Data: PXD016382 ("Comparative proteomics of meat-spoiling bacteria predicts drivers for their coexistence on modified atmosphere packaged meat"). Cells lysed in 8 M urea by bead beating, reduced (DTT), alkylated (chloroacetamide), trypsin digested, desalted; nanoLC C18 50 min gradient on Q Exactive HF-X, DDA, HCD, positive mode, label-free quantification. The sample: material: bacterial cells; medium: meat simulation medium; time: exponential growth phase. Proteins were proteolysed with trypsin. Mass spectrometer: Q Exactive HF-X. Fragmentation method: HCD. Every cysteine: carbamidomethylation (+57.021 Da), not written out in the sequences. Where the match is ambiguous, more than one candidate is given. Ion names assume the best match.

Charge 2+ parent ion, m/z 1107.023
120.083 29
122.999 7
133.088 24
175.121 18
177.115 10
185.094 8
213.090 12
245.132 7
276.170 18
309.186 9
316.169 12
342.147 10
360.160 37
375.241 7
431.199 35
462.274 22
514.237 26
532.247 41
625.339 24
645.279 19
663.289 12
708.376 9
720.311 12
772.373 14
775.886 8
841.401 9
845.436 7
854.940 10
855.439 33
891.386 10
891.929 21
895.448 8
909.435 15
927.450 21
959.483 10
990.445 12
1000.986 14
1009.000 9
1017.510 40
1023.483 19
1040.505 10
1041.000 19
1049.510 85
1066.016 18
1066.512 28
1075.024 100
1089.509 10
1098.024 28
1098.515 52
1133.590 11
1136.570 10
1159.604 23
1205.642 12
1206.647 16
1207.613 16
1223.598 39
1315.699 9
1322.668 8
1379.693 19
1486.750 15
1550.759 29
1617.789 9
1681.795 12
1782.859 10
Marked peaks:
y_1 +R: 175.121
y_2 +T: 276.170
y_3 +V: 375.241
y_4 +S: 462.274
y_5 +Y: 625.339
y_6 +M(ox): 772.373
y_7 +H: 909.435
y_8 +N: 1023.483
y_9 +L: 1136.570
y_10 +S: 1223.598
y_11 +V: 1322.668
y_12 +G: 1379.693
y_14 +GN: 1550.759
y_14^2: 775.886
y_15 +M: 1681.795
y_15^2: 841.401
y_16 +T: 1782.859
y_16^2: 891.929
y_17^2 +A: 927.450
y_18^2 +F: 1000.986
y_19^2 +P: 1049.510
b_2 +DP: 213.090
b_3 +F: 360.160
b_4 +A: 431.199
b_5 +T: 532.247
b_6 +M: 663.289
b_7 +G: 720.311
b_9 +NG: 891.386
b_10 +V: 990.445
y_6-64: 708.376
y_7-64: 845.436
y_8-64: 959.483
y_10-64: 1159.604
y_12-64: 1315.699
y_14-64: 1486.750
y_17-64^2: 895.448
y_19-64^2: 1017.510
y_19-18^2: 1040.505
y_19-17^2: 1041.000
b_3-18: 342.147
b_5-18: 514.237
b_6-18: 645.279
a_2: 185.094
prec-64^2: 1075.024
prec-18^2: 1098.024
prec-17^2: 1098.515
internal PF: 245.132
internal PFA: 316.169
immonium F: 120.083
Possible identities:
1. DPFATMGNGVSLNHM(ox)YSVTR [0.99]
PTMs: oxidation on M15
Calculated mass: 2212.0041 Da
Protein: Arginine deiminase (arcA, A0AAW8RAT9)
Measured neutral mass: 2212.031 Da
Order not shown by the fragments: none